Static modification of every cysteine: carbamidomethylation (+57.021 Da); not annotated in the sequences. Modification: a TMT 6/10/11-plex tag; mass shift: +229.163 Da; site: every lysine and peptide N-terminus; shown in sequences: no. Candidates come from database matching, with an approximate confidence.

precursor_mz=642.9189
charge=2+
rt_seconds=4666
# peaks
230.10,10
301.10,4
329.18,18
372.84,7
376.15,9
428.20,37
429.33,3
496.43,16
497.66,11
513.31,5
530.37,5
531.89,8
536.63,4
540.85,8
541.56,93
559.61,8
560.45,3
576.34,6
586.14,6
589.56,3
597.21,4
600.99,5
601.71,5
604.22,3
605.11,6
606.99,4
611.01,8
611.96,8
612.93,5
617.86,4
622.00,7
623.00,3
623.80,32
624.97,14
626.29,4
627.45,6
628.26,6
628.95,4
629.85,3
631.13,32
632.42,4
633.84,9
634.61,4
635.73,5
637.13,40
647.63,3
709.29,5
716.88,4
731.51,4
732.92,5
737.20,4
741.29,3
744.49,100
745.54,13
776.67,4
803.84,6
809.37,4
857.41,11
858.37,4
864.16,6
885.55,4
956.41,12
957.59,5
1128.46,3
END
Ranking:
1) VVIPPSSK - weak
Observed mass: 1283.823 Da
Ions assigned: 301.10 -> a1; 329.18 -> b1; 376.15 -> y1; 428.20 -> b2; 513.31 -> a3; 633.84 -> p-H2O 2+; 744.49 -> y5; 745.54 -> y5 13C; 857.41 -> y6; 858.37 -> y6 13C; 956.41 -> y7; 957.59 -> y7 13C

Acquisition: The study covers Homo sapiens and Mus musculus. Experimental condition: material: hippocampus; tmt channels: Ubqln2 knockout and wild type littermates mixed; method: TMT10-plex SPS-MS3, Orbitrap Fusion; fraction: 4. Protease: trypsin. The experiment used CID for fragmentation. Expect fragment mass errors of up to 0.5 m/z.